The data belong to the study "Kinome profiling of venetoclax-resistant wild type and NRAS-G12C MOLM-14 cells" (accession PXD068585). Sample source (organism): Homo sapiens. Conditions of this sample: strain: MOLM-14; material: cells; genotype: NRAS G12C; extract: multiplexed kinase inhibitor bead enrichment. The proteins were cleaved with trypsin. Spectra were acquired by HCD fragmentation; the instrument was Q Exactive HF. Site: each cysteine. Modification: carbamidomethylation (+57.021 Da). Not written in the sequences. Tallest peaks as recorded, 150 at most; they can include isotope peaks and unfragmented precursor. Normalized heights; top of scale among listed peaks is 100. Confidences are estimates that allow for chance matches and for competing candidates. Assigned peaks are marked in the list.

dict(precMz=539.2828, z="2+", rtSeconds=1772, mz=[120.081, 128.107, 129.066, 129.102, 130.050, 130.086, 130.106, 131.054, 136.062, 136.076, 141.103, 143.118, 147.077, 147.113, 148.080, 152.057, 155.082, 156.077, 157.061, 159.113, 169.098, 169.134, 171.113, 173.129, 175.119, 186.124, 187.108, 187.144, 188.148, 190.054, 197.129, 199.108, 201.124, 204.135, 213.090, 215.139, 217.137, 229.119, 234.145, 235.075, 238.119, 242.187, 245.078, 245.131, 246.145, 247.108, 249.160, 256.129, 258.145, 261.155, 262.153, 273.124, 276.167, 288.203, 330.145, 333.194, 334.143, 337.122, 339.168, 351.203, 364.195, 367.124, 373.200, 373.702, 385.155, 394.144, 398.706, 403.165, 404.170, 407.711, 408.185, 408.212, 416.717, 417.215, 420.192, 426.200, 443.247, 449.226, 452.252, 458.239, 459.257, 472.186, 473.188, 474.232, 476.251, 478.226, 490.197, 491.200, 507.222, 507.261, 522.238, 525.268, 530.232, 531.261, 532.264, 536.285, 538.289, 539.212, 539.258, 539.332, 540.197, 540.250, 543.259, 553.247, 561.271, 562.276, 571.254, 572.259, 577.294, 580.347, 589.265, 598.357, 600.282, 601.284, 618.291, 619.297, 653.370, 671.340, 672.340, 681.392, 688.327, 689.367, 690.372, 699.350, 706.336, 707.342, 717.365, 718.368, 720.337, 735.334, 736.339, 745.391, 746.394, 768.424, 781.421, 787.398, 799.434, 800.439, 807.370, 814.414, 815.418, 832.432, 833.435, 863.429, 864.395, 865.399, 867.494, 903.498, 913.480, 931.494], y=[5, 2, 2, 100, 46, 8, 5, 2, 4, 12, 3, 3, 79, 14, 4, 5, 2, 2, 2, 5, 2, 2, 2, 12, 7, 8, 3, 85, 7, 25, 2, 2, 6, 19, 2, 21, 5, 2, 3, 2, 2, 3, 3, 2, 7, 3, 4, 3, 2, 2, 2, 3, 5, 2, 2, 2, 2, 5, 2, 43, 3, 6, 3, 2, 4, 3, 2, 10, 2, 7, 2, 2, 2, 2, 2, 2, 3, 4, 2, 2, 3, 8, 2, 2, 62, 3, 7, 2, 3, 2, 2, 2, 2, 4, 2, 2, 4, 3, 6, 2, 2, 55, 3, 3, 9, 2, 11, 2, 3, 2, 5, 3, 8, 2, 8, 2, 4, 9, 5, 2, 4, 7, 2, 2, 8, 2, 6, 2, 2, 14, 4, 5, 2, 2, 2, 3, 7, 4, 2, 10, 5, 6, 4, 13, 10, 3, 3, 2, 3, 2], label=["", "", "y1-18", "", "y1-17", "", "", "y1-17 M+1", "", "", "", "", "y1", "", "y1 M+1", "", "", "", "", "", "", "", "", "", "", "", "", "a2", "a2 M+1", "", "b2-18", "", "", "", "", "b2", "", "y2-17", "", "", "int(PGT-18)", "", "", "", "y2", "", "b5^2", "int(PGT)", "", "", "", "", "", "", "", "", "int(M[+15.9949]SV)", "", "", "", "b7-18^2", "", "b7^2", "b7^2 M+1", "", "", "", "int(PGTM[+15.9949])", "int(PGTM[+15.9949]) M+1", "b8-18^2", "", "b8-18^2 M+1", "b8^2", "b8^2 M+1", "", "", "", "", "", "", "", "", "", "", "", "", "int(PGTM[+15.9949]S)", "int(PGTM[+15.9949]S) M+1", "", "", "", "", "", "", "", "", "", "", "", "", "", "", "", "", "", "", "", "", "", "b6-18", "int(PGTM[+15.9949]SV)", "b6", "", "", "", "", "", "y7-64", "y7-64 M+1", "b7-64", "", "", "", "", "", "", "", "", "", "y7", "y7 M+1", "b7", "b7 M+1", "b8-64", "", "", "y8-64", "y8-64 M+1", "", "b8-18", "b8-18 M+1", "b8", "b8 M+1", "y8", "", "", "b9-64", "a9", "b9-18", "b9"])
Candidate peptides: {"TLKPGTM[+15.9949]SVQ": 0.99}
PTMs: oxidation on M7
Elemental formula: C45H80N12O16S
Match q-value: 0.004
Source protein: Tyrosine-protein kinase Lyn (LYN, P07948)
Protein positions: 276-285